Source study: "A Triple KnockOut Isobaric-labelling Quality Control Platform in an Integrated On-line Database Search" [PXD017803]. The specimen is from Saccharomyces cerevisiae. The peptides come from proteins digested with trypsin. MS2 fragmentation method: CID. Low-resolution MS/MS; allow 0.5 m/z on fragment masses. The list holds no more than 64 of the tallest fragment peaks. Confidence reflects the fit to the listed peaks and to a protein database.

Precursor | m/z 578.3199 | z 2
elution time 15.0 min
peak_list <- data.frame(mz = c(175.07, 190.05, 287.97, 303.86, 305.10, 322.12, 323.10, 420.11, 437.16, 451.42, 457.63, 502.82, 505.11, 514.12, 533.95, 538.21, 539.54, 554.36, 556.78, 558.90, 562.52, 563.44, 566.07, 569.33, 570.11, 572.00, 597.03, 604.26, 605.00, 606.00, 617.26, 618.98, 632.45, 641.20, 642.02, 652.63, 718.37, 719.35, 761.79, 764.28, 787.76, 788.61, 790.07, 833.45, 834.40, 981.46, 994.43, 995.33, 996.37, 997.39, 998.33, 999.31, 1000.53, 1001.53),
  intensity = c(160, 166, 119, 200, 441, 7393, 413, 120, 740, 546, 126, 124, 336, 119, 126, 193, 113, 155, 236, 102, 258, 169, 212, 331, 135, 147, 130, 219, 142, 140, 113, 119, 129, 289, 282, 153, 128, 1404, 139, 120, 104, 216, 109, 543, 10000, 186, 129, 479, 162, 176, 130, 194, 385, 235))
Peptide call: (itraq8)-SLVDDFR
Confidence: 99%
Mods: an iTRAQ 8-plex tag on the N-terminus | Monoisotopic mass: 1154.6238 Da | Precursor mass error: +1.2 ppm | Explained intensity: 69% | From protein: Ribosome-interacting GTPase 1 (RBG1, P39729) | Protein positions: 330-336 | Measured neutral mass: 1154.625 Da
What each peak is: 305.10 = y2-NH3, 322.12 = y2, 437.16 = y3, 569.33 = p-H2O^2, 604.26 = b3, 719.35 = b4, 834.40 = b5